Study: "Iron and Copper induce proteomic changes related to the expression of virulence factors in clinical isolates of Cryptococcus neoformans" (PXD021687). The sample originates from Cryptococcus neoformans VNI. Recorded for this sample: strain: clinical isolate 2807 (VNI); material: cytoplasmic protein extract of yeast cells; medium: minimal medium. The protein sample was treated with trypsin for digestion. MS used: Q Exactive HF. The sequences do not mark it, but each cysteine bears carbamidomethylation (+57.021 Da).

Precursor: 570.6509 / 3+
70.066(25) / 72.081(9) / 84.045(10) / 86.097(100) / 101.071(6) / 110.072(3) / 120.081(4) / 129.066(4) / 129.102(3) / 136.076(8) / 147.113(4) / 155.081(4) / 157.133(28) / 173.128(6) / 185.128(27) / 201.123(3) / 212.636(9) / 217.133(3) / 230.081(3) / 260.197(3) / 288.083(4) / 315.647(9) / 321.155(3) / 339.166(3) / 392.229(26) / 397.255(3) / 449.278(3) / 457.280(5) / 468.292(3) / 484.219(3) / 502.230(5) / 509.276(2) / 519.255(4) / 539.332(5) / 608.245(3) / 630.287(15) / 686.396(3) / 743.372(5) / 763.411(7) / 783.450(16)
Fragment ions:
147.113: y1+ +K
260.197: y2+ +L
397.255: y3+ +H
468.292: y4+ +A
539.332: y5+ +A
686.396: y6+ +F
783.450: y7+ +P
392.229: y7++
763.411: y14++
509.276: y14+++
185.128: b2+ +IA
129.102: y1-H2O+
157.133: a2+
155.081: int. PG
339.166: int. PGPS
502.230: int. PGPSY
630.287: int. PGPSYQ
70.066: Imm-P
84.045: Imm-Q-NH3
86.097: Imm-L/I
101.071: Imm-Q
110.072: Imm-H
120.081: Imm-F
136.076: Imm-Y
Best hit: IAPGPSYQLPFAAHLK 99%
Chemical formula: C82H124N20O20; Matched intensity: 81%; Bond coverage: 8 of 15; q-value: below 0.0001; Protein match: Oxidoreductase (CNAG_00154, J9VG20); Location: 337-352; Taxon: Cryptococcus neoformans